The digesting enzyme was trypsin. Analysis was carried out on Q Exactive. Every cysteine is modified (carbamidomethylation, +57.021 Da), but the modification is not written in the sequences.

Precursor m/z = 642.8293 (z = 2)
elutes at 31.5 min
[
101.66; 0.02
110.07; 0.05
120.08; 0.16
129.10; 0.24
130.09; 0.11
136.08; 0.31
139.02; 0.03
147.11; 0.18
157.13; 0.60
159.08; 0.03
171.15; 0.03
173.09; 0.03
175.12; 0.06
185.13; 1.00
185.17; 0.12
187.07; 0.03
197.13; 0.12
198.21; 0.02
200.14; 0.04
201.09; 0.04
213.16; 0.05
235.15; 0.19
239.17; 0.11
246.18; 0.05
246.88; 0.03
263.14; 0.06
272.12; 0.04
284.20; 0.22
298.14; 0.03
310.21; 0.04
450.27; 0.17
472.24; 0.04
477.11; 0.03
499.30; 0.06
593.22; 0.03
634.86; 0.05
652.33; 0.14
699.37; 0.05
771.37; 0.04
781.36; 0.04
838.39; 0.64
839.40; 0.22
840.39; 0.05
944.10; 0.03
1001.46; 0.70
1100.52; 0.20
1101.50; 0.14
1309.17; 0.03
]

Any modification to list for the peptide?
Modifications to report: none.

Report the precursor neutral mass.
The expression (m/z − 1.00728) × 2 evaluates to 1283.644 Da.

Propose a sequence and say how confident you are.
ALVYGESDGFVK, 0.99

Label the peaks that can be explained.
imm F 120.08; y1-H2O 129.10; y1-NH3 130.09; imm Y 136.08; y1 147.11; a2 157.13; int(GE-CO) 159.08; b2 185.13; int(LV-CO) 185.17; int(GE) 187.07; int(LV) 213.16; y2 246.18; int(VY) 263.14; b3 284.20; y4 450.27; y6 652.33; y7 781.36; y8 838.39; y9 1001.46; y10 1100.52

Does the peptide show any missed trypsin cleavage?
None present.

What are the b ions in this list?
b2 and b3.

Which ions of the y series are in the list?
y1, y2, y4, y6, y7, y8, y9 and y10.

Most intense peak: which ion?
The ion b2 accounts for m/z 185.13: the first 2 residues (AL), charge 1+.